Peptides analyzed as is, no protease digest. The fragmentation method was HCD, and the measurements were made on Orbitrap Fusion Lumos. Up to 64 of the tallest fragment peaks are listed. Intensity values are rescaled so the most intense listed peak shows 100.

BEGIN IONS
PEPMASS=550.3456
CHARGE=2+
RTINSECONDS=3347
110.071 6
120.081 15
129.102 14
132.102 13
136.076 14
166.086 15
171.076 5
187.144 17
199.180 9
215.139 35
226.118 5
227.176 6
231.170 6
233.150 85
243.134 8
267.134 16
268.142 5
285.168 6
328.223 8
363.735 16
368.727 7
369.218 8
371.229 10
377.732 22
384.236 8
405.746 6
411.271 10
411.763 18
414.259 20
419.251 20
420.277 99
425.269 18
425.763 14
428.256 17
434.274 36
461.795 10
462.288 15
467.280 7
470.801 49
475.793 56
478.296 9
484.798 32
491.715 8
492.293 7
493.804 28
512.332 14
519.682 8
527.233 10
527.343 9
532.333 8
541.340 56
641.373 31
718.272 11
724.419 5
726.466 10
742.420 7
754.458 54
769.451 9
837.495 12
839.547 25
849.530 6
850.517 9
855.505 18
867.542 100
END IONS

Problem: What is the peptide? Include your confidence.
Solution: QRVKELLTL (confidence 99%)

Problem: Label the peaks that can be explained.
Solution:
y1: 132.102
y2: 233.150
b2: 285.168
b3: 384.236
b4: 512.332
b5: 641.373
b6: 754.458
b6++: 377.732
b7: 867.542
b7++: 434.274
b8++: 484.798
y2-H2O: 215.139
y3-H2O: 328.223
b2-NH3: 268.142
b6-H2O++: 368.727
b6-NH3++: 369.218
b7-H2O: 849.530
b7-NH3: 850.517
b7-H2O++: 425.269
b7-NH3++: 425.763
b8-H2O++: 475.793
a6: 726.466
a7: 839.547
precursor-H2O++: 541.340
int LL-CO: 199.180
int LL: 227.176
int EL: 243.134
int KEL: 371.229

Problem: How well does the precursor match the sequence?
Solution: m/z calculated: 550.3453. Resulting error: +0.5 ppm.

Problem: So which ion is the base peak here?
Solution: The peak at m/z 867.542 is b7: the first 7 residues (QRVKELL), charge 1+.

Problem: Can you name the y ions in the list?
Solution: y1 and y2.